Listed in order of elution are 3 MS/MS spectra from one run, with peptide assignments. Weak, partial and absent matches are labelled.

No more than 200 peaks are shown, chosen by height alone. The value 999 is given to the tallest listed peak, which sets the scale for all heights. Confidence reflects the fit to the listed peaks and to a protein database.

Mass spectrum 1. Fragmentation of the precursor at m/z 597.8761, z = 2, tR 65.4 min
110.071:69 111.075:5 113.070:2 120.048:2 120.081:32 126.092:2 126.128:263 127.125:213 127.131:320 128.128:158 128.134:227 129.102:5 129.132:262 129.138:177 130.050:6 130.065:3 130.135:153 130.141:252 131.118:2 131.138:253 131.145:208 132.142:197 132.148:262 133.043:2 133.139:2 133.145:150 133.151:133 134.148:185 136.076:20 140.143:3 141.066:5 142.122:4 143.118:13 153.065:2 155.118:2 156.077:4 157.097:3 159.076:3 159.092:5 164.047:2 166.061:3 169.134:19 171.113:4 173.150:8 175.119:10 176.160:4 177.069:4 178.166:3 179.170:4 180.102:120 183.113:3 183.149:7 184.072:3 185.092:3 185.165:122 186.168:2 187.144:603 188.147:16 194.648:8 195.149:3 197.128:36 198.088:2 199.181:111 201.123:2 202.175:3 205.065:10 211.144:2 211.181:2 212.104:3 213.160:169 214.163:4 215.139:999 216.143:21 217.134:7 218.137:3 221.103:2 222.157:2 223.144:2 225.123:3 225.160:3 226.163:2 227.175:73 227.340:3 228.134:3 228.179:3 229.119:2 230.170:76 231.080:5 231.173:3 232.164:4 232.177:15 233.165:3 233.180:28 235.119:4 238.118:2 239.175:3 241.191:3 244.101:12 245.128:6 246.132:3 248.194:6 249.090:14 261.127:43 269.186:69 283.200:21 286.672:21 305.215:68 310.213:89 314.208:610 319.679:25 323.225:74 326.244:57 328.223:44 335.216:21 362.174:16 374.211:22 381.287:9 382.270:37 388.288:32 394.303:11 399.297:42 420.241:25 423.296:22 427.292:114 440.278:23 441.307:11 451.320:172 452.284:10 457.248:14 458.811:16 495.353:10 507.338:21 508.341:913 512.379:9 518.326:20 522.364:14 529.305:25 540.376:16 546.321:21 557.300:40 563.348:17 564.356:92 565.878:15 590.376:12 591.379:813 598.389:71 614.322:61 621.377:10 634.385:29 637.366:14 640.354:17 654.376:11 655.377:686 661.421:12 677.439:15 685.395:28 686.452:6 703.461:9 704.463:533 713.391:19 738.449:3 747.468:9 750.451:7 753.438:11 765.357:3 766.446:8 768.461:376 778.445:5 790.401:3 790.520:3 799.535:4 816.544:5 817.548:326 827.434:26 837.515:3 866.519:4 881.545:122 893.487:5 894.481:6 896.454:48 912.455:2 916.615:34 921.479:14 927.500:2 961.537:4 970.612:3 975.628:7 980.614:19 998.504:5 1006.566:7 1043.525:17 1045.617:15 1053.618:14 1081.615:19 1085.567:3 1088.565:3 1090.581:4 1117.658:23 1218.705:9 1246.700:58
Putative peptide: TLVLLM(ox)GK(tmtpro)
ID confidence: 0.99
PTMs: oxidation on M6 and a TMTpro tag on K8
Monoisotopic mass: 1193.7378 Da
Measured neutral mass: 1193.738 Da
Fragment matches:
126.128	reporter ion
127.125	reporter ion
127.131	reporter ion
128.128	reporter ion
128.134	reporter ion
129.132	reporter ion
129.138	reporter ion
130.135	reporter ion
130.141	reporter ion
131.138	reporter ion
131.145	reporter ion
132.142	reporter ion
132.148	reporter ion
133.139	reporter ion
133.145	reporter ion
133.151	reporter ion
134.148	reporter ion
177.069	int. M(ox)G-CO
185.165	int. LV-CO
186.168	int. LV-CO 13C
187.144	a2
188.147	a2 13C
197.128	b2-H2O
199.181	int. LL-CO
205.065	int. M(ox)G
213.160	int. LV
214.163	int. LV 13C
215.139	b2
216.143	b2 13C
227.175	int. LL
228.179	int. LL 13C
261.127	int. LM(ox)
305.215	cleaved tag
314.208	b3
326.244	int. LVL
374.211	int. LLM(ox)
399.297	a4
427.292	b4
451.320	y1
508.341	y2
512.379	a5
522.364	b5-H2O
540.376	b5
565.878	prec-CH4SO(2+)
591.379	y3-CH4SO
637.366	y3-H2O
655.377	y3
704.463	y4-CH4SO
750.451	y4-H2O
768.461	y4
817.548	y5-CH4SO
881.545	y5
916.615	y6-CH4SO
980.614	y6

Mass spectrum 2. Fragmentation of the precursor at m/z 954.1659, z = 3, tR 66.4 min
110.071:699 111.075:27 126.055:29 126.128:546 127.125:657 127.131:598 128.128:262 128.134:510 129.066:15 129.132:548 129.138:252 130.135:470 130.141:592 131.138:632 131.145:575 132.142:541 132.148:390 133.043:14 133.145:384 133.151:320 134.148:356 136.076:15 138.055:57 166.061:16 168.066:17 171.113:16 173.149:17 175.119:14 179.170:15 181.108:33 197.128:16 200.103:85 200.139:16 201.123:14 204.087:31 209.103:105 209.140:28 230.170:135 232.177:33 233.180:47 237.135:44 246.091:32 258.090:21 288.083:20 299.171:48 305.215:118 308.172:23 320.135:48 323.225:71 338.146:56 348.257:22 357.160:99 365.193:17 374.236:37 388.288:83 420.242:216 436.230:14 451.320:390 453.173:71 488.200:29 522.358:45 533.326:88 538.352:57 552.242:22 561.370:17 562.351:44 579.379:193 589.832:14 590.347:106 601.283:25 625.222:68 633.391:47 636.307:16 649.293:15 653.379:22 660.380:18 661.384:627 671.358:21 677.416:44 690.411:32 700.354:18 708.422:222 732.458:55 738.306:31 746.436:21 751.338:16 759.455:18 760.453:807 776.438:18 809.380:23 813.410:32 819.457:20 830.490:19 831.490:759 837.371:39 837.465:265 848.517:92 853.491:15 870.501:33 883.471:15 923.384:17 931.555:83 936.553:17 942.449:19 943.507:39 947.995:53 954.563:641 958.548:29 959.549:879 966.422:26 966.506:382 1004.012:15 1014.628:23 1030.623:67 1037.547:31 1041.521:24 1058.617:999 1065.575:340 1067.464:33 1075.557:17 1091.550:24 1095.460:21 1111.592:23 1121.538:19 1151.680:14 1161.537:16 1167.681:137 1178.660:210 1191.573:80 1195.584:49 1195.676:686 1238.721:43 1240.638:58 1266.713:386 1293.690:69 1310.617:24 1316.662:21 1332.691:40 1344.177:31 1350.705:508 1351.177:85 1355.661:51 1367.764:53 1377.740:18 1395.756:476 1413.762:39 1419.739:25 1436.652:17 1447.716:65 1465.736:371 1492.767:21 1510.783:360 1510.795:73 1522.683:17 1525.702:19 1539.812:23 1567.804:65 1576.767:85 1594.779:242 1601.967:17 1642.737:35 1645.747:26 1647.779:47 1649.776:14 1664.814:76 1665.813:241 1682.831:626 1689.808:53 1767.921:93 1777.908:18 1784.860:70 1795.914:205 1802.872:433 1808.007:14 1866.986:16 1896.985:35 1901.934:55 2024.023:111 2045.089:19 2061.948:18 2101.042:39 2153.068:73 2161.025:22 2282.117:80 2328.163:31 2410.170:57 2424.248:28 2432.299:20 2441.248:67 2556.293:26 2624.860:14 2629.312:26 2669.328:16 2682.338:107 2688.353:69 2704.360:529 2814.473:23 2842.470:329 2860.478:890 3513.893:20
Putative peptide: (tmtpro)-DLGAVAQVHAEN(deam)GDIVEEEQK(tmtpro)
ID confidence: 0.99
PTMs: a TMTpro tag on the N-terminus, deamidation on N12 and a TMTpro tag on K21
Monoisotopic mass: 2859.4747 Da
Measured neutral mass: 2859.476 Da
Fragment matches:
110.071	imm H
111.075	imm H 13C
126.128	reporter ion
127.125	reporter ion
127.131	reporter ion
128.128	reporter ion
128.134	reporter ion
129.066	int. GA
129.132	reporter ion
129.138	reporter ion
130.135	reporter ion
130.141	reporter ion
131.138	reporter ion
131.145	reporter ion
132.142	reporter ion
132.148	reporter ion
133.145	reporter ion
133.151	reporter ion
134.148	reporter ion
171.113	int. LG
181.108	int. HA-CO
200.103	int. AQ
209.103	int. HA
209.140	int. VH-CO
237.135	int. VH
288.083	int. N(deam)GD
299.171	int. VAQ
305.215	cleaved tag
308.172	int. VHA
320.135	int. HAE-H2O
338.146	int. HAE
365.193	int. QVH
420.242	b1
436.230	int. AQVH
451.320	y1
453.173	int. HAEN(deam)
533.326	b2
561.370	y2-H2O
562.351	a3
579.379	y2
589.832	y7(2+)
590.347	b3
633.391	a4
661.384	b4
690.411	y3-H2O
708.422	y3
732.458	a5
760.453	b5
819.457	y4-H2O
831.490	b6
837.465	y4
931.555	a7
947.995	b16(2+)
959.549	b7
966.506	y5
1004.012	b17-NH3(2+)
1030.623	a8
1058.617	b8
1065.575	y6
1091.550	y17-H2O(2+)
1167.681	a9
1178.660	y7
1195.676	b9
1238.721	a10
1266.713	b10
1293.690	y8
1332.691	y9-H2O
1350.705	y9
1367.764	a11
1377.740	b11-H2O
1395.756	b11
1447.716	y10-H2O
1465.736	y10
1492.767	b12-H2O
1510.783	b12
1539.812	a13
1567.804	b13
1576.767	y11-H2O
1594.779	y11
1664.814	b14-H2O
1665.813	y12
1682.831	b14
1767.921	a15
1777.908	b15-H2O
1784.860	y13-H2O
1795.914	b15
1802.872	y13
1901.934	y14
2024.023	b17
2101.042	y16
2153.068	b18
2282.117	b19
2328.163	y19
2410.170	b20
2441.248	y20
2860.478	prec

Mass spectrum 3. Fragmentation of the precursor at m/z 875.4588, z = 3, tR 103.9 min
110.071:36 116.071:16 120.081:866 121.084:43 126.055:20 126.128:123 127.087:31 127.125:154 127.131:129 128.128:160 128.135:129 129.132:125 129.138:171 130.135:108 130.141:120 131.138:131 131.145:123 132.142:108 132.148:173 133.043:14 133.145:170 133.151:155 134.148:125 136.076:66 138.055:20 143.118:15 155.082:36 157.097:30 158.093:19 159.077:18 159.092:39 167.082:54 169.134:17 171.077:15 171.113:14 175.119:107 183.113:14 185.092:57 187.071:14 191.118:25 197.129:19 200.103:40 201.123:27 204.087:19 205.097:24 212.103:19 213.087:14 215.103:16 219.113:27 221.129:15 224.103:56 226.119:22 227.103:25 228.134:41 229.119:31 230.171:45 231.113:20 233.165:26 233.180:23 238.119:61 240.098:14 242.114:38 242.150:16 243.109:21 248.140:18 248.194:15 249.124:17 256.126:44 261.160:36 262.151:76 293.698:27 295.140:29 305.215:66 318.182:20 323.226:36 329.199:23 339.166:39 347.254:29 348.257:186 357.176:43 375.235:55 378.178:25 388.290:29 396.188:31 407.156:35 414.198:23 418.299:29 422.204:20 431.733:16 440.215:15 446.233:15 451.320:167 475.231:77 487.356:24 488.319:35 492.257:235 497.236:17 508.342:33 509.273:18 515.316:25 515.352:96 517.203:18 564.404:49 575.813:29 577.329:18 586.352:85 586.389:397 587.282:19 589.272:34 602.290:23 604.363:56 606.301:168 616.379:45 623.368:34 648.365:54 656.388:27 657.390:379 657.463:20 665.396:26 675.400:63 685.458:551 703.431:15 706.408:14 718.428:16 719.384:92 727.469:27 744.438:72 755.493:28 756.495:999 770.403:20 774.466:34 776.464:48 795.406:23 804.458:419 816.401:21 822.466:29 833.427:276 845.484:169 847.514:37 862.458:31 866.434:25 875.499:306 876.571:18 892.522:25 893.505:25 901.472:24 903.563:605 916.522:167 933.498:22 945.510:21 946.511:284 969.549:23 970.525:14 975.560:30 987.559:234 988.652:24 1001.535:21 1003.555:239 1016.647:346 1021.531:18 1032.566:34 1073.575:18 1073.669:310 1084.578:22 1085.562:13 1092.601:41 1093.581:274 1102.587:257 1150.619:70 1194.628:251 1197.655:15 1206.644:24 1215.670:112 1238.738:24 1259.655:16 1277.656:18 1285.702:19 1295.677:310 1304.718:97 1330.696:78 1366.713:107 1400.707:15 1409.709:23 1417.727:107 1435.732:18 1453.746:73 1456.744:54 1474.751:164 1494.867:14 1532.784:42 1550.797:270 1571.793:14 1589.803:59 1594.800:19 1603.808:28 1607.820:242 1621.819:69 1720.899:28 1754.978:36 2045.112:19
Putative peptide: not identified
Measured neutral mass: 2623.355 Da

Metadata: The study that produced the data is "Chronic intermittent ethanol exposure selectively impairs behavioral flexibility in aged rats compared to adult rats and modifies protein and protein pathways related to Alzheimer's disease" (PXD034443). The origin of the sample is Rattus norvegicus. Sample conditions: material: hippocampus; time: young adult (8 weeks old at start); tmt mix: ethanol gavage and water gavage rats; fraction: 11. The digestion used trypsin. MS/MS acquired on Q Exactive HF.